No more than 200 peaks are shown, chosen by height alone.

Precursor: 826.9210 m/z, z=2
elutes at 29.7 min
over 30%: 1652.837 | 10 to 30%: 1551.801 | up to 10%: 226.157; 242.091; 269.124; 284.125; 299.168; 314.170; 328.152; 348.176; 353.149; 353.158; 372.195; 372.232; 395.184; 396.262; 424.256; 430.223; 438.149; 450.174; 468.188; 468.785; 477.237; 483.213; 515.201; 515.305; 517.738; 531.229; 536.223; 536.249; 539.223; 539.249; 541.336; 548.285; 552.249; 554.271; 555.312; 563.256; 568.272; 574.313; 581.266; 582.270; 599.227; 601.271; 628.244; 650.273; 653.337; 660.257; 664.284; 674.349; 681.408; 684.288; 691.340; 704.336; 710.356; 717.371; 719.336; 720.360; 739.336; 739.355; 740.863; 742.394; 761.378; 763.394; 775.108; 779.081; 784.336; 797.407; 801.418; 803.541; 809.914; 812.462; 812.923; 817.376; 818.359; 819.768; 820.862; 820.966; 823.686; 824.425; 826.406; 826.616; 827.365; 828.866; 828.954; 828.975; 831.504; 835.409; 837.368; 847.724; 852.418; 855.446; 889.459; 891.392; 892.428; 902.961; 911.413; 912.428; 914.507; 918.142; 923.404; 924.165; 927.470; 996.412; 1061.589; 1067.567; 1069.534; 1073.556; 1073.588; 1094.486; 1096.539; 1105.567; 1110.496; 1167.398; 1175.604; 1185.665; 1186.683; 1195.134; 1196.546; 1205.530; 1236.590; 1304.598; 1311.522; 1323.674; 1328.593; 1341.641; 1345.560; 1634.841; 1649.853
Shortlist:
  HGSADLSAIPGVASGGTR | possible, 60%
Precursor neutral mass: 1651.827 Da
Annotation:
m/z 353.16: b4
m/z 372.20: y4-H2O
m/z 450.17: b5-H2O
m/z 468.19: b5
m/z 477.24: y5
m/z 548.29: y6
m/z 563.26: b6-H2O
m/z 581.27: b6
m/z 582.27: b6 M+1
m/z 739.34: b8
m/z 801.42: y9
m/z 824.43: a9
m/z 852.42: b9
m/z 914.51: y10
m/z 1105.57: b12
m/z 1185.67: y13
m/z 1652.84: precursor

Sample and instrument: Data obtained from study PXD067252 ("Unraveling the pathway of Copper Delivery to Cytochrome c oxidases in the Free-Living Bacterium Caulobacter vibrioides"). In terms of species, the sample is from Caulobacter vibrioides NA1000. Recorded for this sample: strain: NA1000; material: whole cells. Proteolysis was carried out with trypsin. Spectra from timsTOF Pro.